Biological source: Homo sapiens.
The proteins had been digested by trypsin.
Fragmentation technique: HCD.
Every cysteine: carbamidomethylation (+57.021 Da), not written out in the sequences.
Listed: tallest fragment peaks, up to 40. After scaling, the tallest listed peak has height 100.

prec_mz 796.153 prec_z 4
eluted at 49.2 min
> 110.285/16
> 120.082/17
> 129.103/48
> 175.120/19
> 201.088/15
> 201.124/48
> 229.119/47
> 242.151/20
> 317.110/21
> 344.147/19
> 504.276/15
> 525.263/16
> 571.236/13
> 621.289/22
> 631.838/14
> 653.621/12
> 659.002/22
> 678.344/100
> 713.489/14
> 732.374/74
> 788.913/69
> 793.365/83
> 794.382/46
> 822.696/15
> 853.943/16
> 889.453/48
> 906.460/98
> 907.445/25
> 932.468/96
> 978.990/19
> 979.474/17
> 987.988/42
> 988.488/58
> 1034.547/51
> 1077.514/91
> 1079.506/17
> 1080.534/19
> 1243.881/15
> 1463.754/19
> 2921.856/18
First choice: VEDLKTEDFIQSAEISNDLKIDSSTVER
Match probability: 0.90
Competing matches: none in contention
Modifications: none; Formula: C135H221N35O53; Calculated monoisotopic mass: 3180.5674 Da; Matched intensity: 74%; Source protein: Ataxin-1 (ATXN1, P54253); Location: 590-617; Residues the ladder does not order: V1-E2, L4-F9, I10-Q11, S12-E14, S16-N17, D18-L19, T25-E27
Peaks accounted for: {"y(6)+": 678.344, "y(8)+": 906.460, "y(17)++": 932.468, "b(9)+": 1077.514, "y(7)+": 793.365, "y(13)++": 732.374, "y(14)++": 788.913, "y(18)-NH3++ isotope": 988.488, "y(9)+": 1034.547, "a(2)+": 201.124, "b(2)+": 229.119, "b(14)-H2O++": 794.382, "y(18)-NH3++": 987.988, "internal SND": 317.110, "internal IQ": 242.151, "b(3)+": 344.147, "y(13)+": 1463.754, "y(1)+": 175.120, "F immonium": 120.082, "y(4)+": 504.276, "internal AE": 201.088, "y(11)++": 631.838}